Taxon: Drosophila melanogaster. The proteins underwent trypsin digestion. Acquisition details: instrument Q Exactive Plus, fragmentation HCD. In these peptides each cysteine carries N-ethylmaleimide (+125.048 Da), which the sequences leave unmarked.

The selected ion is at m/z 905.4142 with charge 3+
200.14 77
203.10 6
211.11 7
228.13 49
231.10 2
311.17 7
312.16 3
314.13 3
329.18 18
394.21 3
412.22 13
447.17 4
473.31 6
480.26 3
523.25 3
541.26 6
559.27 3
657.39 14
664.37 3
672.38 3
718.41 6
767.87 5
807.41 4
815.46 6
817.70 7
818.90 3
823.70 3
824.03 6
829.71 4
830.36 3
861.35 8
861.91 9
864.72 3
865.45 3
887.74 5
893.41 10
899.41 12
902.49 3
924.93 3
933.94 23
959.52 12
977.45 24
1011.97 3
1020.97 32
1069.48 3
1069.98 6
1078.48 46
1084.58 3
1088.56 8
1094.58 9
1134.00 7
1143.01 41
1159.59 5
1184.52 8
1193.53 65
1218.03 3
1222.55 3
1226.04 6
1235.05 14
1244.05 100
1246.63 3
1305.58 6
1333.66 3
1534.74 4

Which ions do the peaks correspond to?
y4 at 473.31, y6 at 657.39, y8 at 815.46, y9 at 902.49, y10 at 959.52, y10²⁺ at 480.26, y11 at 1088.56, y12 at 1159.59, y13 at 1246.63, y14 at 1333.66, y16 at 1534.74, y16²⁺ at 767.87, y18²⁺ at 861.91, y20²⁺ at 933.94, y21²⁺ at 977.45, y22²⁺ at 1020.97, y23²⁺ at 1078.48, y24²⁺ at 1143.01, y25²⁺ at 1193.53, y26²⁺ at 1244.05, y26³⁺ at 829.71, b2 at 228.13, b3 at 329.18, b5 at 559.27, y20-H2O²⁺ at 924.93, y22-H2O²⁺ at 1011.97, y23-H2O²⁺ at 1069.48, y23-NH3²⁺ at 1069.98, y24-H2O²⁺ at 1134.00, y25-H2O²⁺ at 1184.52, y26-H2O²⁺ at 1235.05, b2-NH3 at 211.11, b3-H2O at 311.17, b3-NH3 at 312.16, b4-H2O at 412.22, b5-H2O at 541.26, b8-H2O at 830.36, a2 at 200.14, prec-H2O³⁺ at 899.41, internal-TT at 203.10, internal-TE at 231.10, internal-TTED at 447.17

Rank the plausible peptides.
1. NLTTEDSSGSSTSNSSAEGSGTPSPTKK (0.99)